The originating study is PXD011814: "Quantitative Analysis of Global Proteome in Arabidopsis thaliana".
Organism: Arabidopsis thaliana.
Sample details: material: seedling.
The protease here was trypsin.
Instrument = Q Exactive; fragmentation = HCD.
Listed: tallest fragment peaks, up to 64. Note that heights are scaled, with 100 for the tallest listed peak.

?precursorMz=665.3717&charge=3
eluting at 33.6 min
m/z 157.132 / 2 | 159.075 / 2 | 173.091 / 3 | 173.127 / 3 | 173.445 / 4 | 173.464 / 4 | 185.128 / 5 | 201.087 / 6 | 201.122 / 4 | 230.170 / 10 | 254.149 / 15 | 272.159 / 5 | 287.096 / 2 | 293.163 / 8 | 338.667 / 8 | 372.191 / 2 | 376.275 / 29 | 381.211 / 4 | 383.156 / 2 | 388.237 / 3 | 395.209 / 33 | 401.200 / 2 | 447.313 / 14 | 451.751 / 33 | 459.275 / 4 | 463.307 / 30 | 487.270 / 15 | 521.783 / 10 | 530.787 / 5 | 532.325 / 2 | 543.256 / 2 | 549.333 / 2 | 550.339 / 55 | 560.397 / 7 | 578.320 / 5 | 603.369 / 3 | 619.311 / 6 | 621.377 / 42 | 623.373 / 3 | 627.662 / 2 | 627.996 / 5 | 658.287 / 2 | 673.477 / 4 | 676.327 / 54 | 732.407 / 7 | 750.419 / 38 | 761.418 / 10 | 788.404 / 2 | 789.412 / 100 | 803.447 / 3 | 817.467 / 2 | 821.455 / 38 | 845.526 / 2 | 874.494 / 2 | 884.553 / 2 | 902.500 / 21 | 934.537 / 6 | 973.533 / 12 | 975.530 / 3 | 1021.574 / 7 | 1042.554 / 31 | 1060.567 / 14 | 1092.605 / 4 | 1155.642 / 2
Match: [+229.1629]-SAAC[+57.0215]GLLASLAEASSK[+229.1629]
Est. probability: 99%
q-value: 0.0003
Observed mass: 1993.093 Da
Residues the ladder does not order: S1-A2
Fragment annotation: 157.132 [internal-LA-CO], 159.075 [internal-AS], 173.091 [internal-AE-CO], 173.127 [internal-SL-CO], 185.128 [internal-LA], 201.087 [internal-AE], 201.122 [internal-SL], 230.170 [cleaved tag], 254.149 [internal-LAS-H2O], 272.159 [internal-LAS], 376.275 [y1], 388.237 [b2], 401.200 [internal-SLAE], 459.275 [b3], 463.307 [y2], 532.325 [y3-H2O], 550.339 [y3], 603.369 [y4-H2O], 619.311 [b4], 621.377 [y4], 676.327 [b5], 732.407 [y5-H2O], 750.419 [y5], 761.418 [a6], 789.412 [b6], 803.447 [y6-H2O], 821.455 [y6], 902.500 [b7], 934.537 [y7], 973.533 [b8], 1021.574 [y8], 1042.554 [b9-H2O], 1060.567 [b9], 1092.605 [y9], 1155.642 [b10-H2O]